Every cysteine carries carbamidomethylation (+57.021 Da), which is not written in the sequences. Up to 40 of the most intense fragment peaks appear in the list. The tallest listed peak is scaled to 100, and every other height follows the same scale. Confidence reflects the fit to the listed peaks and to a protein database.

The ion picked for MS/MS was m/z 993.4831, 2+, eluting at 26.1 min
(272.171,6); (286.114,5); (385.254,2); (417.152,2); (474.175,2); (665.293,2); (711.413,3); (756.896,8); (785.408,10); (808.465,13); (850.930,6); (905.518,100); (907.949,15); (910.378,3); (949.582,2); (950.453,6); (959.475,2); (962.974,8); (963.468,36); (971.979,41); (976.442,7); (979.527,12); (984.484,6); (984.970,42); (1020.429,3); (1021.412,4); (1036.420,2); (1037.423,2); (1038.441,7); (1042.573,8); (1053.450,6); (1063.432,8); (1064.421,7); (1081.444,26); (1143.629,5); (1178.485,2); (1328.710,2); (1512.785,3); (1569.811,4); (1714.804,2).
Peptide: (+43.01)-QNMGPSGQTHPPPQTLPR
P(correct): 99%
Mods: carbamylation on the N-terminus
Formula: C83H132N28O27S
Monoisotopic mass: 1984.9537 Da
Precursor mass error: -1.1 ppm
Share of listed intensity explained: 68%
Backbone bonds with an ion: 12 of 17
Source protein: RNA-binding protein 12 (RBM12, Q9NTZ6)
Precursor neutral mass: 1984.952 Da
Residues the ladder does not order: P5-S6, G7-Q8, P13-T15, P17-R18
Ions assigned: 272.171 (y2); 286.114 (b2); 385.254 (y3); 417.152 (b3); 474.175 (b4); 711.413 (y6); 756.896 (y14++); 785.408 (y15++); 808.465 (y7); 850.930 (y16++); 905.518 (y8); 907.949 (y17++); 984.484 (precursor-H2O++); 984.970 (precursor-NH3++); 1042.573 (y9); 1053.450 (a10); 1063.432 (b10-H2O); 1064.421 (b10-NH3); 1081.444 (b10); 1143.629 (y10); 1178.485 (b11); 1328.710 (y12); 1512.785 (y14); 1569.811 (y15); 1714.804 (b16)

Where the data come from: Sampled organism(s): Homo sapiens. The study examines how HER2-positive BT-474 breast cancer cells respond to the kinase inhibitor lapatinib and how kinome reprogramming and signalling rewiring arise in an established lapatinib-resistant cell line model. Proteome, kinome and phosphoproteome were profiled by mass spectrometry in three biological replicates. Proteins were digested with trypsin. Fragmented using HCD.